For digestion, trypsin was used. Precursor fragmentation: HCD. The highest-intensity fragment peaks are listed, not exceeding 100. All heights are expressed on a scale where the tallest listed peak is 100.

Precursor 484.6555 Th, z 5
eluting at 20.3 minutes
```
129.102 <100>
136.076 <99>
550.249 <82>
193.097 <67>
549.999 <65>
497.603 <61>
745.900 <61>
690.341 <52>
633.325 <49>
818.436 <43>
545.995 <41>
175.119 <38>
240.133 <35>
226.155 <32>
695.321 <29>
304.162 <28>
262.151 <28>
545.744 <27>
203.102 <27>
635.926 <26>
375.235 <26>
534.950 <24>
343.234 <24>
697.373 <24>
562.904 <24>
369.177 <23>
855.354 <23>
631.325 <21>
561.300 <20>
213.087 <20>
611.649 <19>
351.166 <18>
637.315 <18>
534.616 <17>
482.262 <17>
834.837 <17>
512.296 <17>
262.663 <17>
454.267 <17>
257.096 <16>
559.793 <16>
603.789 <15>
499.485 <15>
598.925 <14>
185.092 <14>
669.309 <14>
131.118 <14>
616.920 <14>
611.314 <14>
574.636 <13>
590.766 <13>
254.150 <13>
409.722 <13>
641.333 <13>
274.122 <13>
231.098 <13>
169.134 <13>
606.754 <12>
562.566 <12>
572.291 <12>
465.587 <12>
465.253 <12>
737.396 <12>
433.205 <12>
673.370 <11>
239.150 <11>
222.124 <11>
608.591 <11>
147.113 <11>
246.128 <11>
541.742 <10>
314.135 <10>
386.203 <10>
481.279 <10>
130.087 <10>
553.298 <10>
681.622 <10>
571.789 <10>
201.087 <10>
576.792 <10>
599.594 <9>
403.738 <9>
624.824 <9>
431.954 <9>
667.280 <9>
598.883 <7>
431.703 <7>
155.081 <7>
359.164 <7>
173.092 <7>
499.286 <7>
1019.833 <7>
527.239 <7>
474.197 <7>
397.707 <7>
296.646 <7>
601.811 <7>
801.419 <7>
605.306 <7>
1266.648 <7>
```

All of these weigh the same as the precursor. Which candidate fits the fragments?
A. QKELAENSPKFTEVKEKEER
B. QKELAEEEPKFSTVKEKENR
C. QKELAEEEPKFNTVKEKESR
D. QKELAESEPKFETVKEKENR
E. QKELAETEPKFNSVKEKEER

E

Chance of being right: 0.99
Assigned peaks: y12^3 at 497.603, y12^2 at 745.900, y5 at 690.341, y10^2 at 633.325, y6 at 818.436, y1 at 175.119, b2-17 at 240.133, y2 at 304.162, b14^3+i at 534.950, y11^2 at 697.373, b3-17 at 369.177, y4 at 561.300, b14^3 at 534.616, b4-17 at 482.262, y9^2 at 559.793, b3-17^2 at 185.092, y6^2 at 409.722, y11^3+i at 465.587, y11^3 at 465.253, y12-17^2 at 737.396, y3 at 433.205, int. PKFNSV at 673.370, b2-18 at 239.150, b3 at 386.203, b4-18 at 481.279, b5-17 at 553.298, y10-17^2 at 624.824, b4 at 499.286, b14^2 at 801.419